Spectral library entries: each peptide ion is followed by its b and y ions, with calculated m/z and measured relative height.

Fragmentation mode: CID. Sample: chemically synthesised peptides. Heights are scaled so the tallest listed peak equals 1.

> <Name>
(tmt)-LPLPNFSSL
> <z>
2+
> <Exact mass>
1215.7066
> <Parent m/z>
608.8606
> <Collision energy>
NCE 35
219.134	0.05 "y2+"
306.166	0.11 "y3+"
343.254	0.20 "b1+"
453.234	0.05 "y4+"
553.391	1.00 "b3+"
664.330	0.79 "y6+"
764.487	0.20 "b5+"
874.467	0.24 "y8+"
911.555	0.39 "b6+"
998.587	0.22 "b7+"
1085.619	0.01 "b8+"
END

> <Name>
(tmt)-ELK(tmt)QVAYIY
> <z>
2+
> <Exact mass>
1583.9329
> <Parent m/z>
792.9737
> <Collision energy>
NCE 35
359.213	0.03 "b1+"
472.297	0.01 "b2+"
479.310	0.14 "b4++"
529.266	0.28 "y4+"
564.363	0.39 "b6++"
645.895	0.85 "b7++"
702.437	1.00 "b8++"
829.555	0.02 "b3+"
957.613	0.02 "b4+"
1056.682	0.03 "b5+"
1113.651	0.01 "y7+"
1127.719	0.04 "b6+"
1226.735	0.02 "y8+"
1290.782	0.02 "b7+"
END

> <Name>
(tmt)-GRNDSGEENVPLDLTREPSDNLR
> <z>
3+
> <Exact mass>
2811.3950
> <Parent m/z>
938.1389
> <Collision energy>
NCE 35
336.685	0.03 "b4++"
351.182	0.01 "y6++"
402.246	0.42 "y3+"
443.293	0.05 "b2+"
473.233	0.05 "b7++"
517.273	0.01 "y4+"
537.754	0.03 "b8++"
544.278	0.04 "y9++"
557.336	0.03 "b3+"
594.776	0.20 "b9++"
600.820	1.00 "y10++"
644.310	0.13 "b10++"
658.334	0.06 "y11++"
672.363	0.40 "b4+"
701.358	0.36 "y6+"
714.876	0.02 "y12++"
749.378	0.04 "b12++"
759.395	0.04 "b5+"
763.402	0.16 "y13++"
806.892	0.17 "b13++"
812.936	0.05 "y14++"
816.416	0.05 "b6+"
830.400	0.13 "y7+"
863.434	0.03 "b14++"
869.958	0.13 "y15++"
913.958	0.07 "b15++"
945.459	0.05 "b7+"
992.008	0.10 "b16++"
999.000	0.02 "y17++"
1027.511	0.07 "y18++"
1056.530	0.27 "b17++"
1071.027	0.68 "y19++"
1074.501	0.09 "b8+"
1087.549	0.02 "y9+"
1128.541	0.04 "y20++"
1148.572	0.02 "b19++"
1185.562	0.07 "y21++"
1188.544	0.06 "b9+"
1200.633	0.05 "y10+"
1206.085	0.92 "b20++"
1263.613	0.08 "y22++"
1287.613	0.08 "b10+"
1319.649	0.19 "b22++"
1612.776	0.27 "b13+"
END

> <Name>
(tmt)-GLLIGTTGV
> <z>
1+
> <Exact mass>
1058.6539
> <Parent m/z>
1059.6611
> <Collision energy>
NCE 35
400.276	0.42 "b2+"
513.360	1.00 "b3+"
547.309	0.02 "y6+"
626.444	0.99 "b4+"
660.393	0.03 "y7+"
683.465	0.52 "b5+"
773.477	0.01 "y8+"
784.513	0.69 "b6+"
885.561	0.67 "b7+"
942.582	0.43 "b8+"
END

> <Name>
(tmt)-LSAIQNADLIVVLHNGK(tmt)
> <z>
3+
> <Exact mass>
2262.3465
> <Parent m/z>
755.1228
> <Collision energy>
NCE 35
342.703	0.05 "y4++"
343.254	0.08 "b1+"
376.276	0.26 "y1+"
399.245	0.04 "y5++"
430.286	0.03 "b2+"
433.297	0.20 "y2+"
448.779	0.06 "y6++"
498.314	0.08 "y7++"
501.323	0.07 "b3+"
547.340	0.37 "y3+"
554.856	0.12 "y8++"
611.398	0.12 "y9++"
614.407	0.16 "b4+"
668.911	0.08 "y10++"
684.399	1.00 "y4+"
704.430	0.13 "y11++"
742.466	0.15 "b5+"
761.451	0.01 "y12++"
797.483	0.26 "y5+"
825.480	0.06 "y13++"
856.509	0.05 "b6+"
859.014	0.12 "b14++"
882.022	0.05 "y14++"
896.552	0.29 "y6+"
916.036	0.21 "b15++"
917.541	0.09 "y15++"
927.546	0.03 "b7+"
944.546	0.08 "b16++"
961.057	0.14 "y16++"
995.620	0.15 "y7+"
1042.573	0.26 "b8+"
1108.704	0.05 "y8+"
1155.657	0.14 "b9+"
1221.788	0.02 "y9+"
1268.741	0.08 "b10+"
1367.810	0.04 "b11+"
1466.878	0.04 "b12+"
1579.962	0.05 "b13+"
END

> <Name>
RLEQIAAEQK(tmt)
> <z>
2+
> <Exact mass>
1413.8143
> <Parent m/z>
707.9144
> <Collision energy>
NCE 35
270.192	0.05 "b2+"
376.276	0.54 "y1+"
388.229	0.03 "y5++"
399.235	0.41 "b3+"
444.771	0.03 "y6++"
504.334	1.00 "y2+"
520.280	0.16 "b9++"
527.294	0.16 "b4+"
573.322	0.02 "y8++"
629.864	0.78 "y9++"
633.377	0.36 "y3+"
640.378	0.21 "b5+"
704.414	0.05 "y4+"
711.415	0.02 "b6+"
775.451	0.36 "y5+"
782.452	0.29 "b7+"
888.535	0.24 "y6+"
911.495	0.83 "b8+"
1016.594	0.59 "y7+"
1039.553	0.24 "b9+"
1145.636	0.14 "y8+"
1258.720	0.89 "y9+"
END

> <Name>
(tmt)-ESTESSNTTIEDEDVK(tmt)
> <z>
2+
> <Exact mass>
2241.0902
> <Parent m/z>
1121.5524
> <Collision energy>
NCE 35
359.213	0.08 "b1+"
376.276	0.27 "y1+"
446.245	0.08 "b2+"
475.344	1.00 "y2+"
547.292	0.08 "b3+"
589.311	0.01 "y8++"
590.371	0.21 "y3+"
676.335	0.38 "b4+"
719.414	0.72 "y4+"
763.367	0.19 "b5+"
834.441	0.33 "y5+"
850.399	0.12 "b6+"
963.483	0.46 "y6+"
964.442	0.37 "b7+"
1065.490	0.16 "b8+"
1076.567	0.23 "y7+"
1166.537	0.17 "b9+"
1177.615	0.22 "y8+"
1278.663	0.17 "y9+"
1279.621	0.34 "b10+"
1392.706	0.16 "y10+"
1408.664	0.24 "b11+"
1479.738	0.14 "y11+"
1523.691	0.72 "b12+"
1566.770	0.30 "y12+"
1652.734	0.14 "b13+"
1695.812	0.09 "y13+"
1767.761	0.72 "b14+"
1796.860	0.06 "y14+"
1866.829	0.16 "b15+"
1883.892	0.15 "y15+"
END